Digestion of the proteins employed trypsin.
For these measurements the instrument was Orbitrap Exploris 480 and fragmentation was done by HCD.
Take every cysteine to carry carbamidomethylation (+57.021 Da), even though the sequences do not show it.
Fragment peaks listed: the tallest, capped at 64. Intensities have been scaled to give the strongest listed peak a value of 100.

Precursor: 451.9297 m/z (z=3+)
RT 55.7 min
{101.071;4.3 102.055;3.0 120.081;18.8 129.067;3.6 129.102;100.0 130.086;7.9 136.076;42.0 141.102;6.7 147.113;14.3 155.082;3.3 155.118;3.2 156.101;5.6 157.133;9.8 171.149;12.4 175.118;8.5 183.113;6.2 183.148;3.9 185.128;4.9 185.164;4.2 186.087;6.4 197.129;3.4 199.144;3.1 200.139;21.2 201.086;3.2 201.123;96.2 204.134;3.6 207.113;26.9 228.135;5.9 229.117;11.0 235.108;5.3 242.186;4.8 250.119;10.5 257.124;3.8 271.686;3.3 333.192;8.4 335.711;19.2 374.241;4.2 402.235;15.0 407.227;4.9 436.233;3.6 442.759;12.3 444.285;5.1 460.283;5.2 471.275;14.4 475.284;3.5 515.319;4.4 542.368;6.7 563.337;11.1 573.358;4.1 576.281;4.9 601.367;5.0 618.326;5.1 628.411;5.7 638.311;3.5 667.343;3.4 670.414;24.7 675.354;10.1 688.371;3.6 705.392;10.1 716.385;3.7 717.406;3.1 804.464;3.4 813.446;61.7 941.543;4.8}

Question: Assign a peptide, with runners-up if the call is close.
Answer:
1) DIALKPDVQAGVK (99%)

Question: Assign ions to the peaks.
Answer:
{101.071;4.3 [imm. Q] 102.055;3.0 [unassigned] 120.081;18.8 [unassigned] 129.067;3.6 [unassigned] 129.102;100.0 [y1-H2O] 130.086;7.9 [y1-NH3] 136.076;42.0 [unassigned] 141.102;6.7 [unassigned] 147.113;14.3 [y1] 155.082;3.3 [unassigned] 155.118;3.2 [unassigned] 156.101;5.6 [unassigned] 157.133;9.8 [unassigned] 171.149;12.4 [unassigned] 175.118;8.5 [unassigned] 183.113;6.2 [unassigned] 183.148;3.9 [unassigned] 185.128;4.9 [unassigned] 185.164;4.2 [unassigned] 186.087;6.4 [unassigned] 197.129;3.4 [unassigned] 199.144;3.1 [unassigned] 200.139;21.2 [unassigned] 201.086;3.2 [unassigned] 201.123;96.2 [a2] 204.134;3.6 [unassigned] 207.113;26.9 [unassigned] 228.135;5.9 [internal-AGV] 229.117;11.0 [b2] 235.108;5.3 [unassigned] 242.186;4.8 [unassigned] 250.119;10.5 [unassigned] 257.124;3.8 [internal-QAG] 271.686;3.3 [unassigned] 333.192;8.4 [unassigned] 335.711;19.2 [unassigned] 374.241;4.2 [y4] 402.235;15.0 [unassigned] 407.227;4.9 [y8++] 436.233;3.6 [unassigned] 442.759;12.3 [unassigned] 444.285;5.1 [unassigned] 460.283;5.2 [unassigned] 471.275;14.4 [y9++] 475.284;3.5 [unassigned] 515.319;4.4 [unassigned] 542.368;6.7 [unassigned] 563.337;11.1 [y11++] 573.358;4.1 [unassigned] 576.281;4.9 [unassigned] 601.367;5.0 [y6] 618.326;5.1 [unassigned] 628.411;5.7 [unassigned] 638.311;3.5 [unassigned] 667.343;3.4 [unassigned] 670.414;24.7 [unassigned] 675.354;10.1 [unassigned] 688.371;3.6 [unassigned] 705.392;10.1 [unassigned] 716.385;3.7 [unassigned] 717.406;3.1 [unassigned] 804.464;3.4 [unassigned] 813.446;61.7 [y8] 941.543;4.8 [y9]}